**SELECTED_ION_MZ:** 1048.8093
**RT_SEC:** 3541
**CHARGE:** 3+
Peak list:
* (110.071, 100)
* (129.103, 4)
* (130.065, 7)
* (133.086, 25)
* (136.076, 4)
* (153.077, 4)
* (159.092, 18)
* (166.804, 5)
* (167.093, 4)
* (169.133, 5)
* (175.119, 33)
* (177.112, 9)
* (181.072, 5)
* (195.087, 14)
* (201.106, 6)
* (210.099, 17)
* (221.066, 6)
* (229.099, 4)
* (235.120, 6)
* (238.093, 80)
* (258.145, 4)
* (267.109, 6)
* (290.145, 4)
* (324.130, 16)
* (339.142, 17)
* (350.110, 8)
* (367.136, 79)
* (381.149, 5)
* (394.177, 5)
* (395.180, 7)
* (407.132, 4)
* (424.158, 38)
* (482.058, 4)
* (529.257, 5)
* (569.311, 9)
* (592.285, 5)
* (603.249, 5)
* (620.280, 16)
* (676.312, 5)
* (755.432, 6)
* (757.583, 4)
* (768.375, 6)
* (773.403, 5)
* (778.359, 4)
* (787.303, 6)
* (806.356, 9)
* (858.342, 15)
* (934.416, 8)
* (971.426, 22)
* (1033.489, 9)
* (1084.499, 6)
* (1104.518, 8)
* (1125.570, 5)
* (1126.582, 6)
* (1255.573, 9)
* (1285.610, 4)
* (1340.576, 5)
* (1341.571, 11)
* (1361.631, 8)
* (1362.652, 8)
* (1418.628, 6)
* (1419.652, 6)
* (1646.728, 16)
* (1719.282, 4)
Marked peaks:
- 110.071: imm(H)
- 238.093: b2
- 367.136: b3
- 424.158: b4
- 175.119: y1
- 971.426: y8
- 159.092: imm(W)
- 210.099: a2
- 339.142: a3
- 1646.728: y14
- 620.280: b6
- 324.130: int. HEG
- 858.342: y7
- 806.356: b7
- 1033.489: b9
- 1255.573: y11
- 934.416: b8
- 1104.518: b10
- 1361.631: b12
- 395.180: int. WAH
- 201.106: int. PM-CO
- 235.120: int. HP
- 787.303: y6
- 1084.499: y9
- 1418.628: y12
- 267.109: int. HE
- 592.285: a6
- 676.312: int. PMYGNI
- 229.099: int. PM
- 778.359: a7
- 290.145: y2
- 136.076: imm(Y)
Leading candidate: [Carbamyl]-GHEGPVWQVAWAHPMYGNILASC[Carbamidomethyl]SYDR
Match confidence: 99%
Modified residues: carbamylation on the N-terminus and carbamidomethylation on C23; Molecular formula: C140H198N40O40S2; Calculated monoisotopic mass: 3143.4130 Da; Precursor error: -2.2 ppm; From protein: Protein SEC13 homolog (SEC13, P55735); Location: 55-81; Observed mass: 3143.406 Da

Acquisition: This one is from Homo sapiens. Sample conditions: clinical group: histologically normal; time: adult; material: monocytes; extract: basic reversed-phase peptide fractionation; method: basic reversed-phase fractionation, LTQ Orbitrap Velos; fraction: 02. Cleavage enzyme: trypsin. Fragmented by HCD.